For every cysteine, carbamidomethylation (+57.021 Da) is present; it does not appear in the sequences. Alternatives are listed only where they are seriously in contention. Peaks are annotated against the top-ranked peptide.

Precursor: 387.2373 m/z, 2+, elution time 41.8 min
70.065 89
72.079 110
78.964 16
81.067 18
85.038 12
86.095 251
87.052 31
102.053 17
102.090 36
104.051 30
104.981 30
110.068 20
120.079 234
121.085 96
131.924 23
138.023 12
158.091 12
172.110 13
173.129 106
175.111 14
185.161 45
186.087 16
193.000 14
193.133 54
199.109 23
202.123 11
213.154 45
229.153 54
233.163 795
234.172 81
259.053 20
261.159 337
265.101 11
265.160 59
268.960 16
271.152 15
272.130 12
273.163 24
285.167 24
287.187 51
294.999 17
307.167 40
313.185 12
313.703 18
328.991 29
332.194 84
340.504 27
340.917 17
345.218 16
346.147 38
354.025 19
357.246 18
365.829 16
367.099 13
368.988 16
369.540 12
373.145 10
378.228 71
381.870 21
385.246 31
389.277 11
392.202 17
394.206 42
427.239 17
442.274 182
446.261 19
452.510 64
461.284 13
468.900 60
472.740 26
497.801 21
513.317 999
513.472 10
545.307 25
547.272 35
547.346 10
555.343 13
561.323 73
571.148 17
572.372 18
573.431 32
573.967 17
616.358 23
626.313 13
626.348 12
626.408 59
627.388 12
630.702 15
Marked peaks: 229.153 y2 +PL, 442.274 y4 +GR, 513.317 y5 +A, 626.408 y6 +L, 313.703 y6²⁺, 261.159 b2 +FL, 332.194 b3 +A, 273.163 b5²⁺ +GR, 233.163 a2, 378.228 precursor-H2O²⁺, 285.167 internal AGR, 70.065 imm. P, 86.095 imm. L/I, 120.079 imm. F
Top candidate: FLAGRPL
Match confidence: 0.50

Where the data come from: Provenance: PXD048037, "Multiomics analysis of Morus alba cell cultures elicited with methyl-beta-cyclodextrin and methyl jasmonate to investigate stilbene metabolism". Sample species: Morus alba. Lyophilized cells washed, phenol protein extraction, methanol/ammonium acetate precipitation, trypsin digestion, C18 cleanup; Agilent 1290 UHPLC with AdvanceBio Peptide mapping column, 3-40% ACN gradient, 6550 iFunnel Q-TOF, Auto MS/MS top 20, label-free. The sample: material: suspension culture cells; extract: total protein, phenol extraction, tryptic digest. The proteins underwent trypsin digestion. Mass spectrometer: 6550 iFunnel Q-TOF LC/MS. Fragmentation method: CID.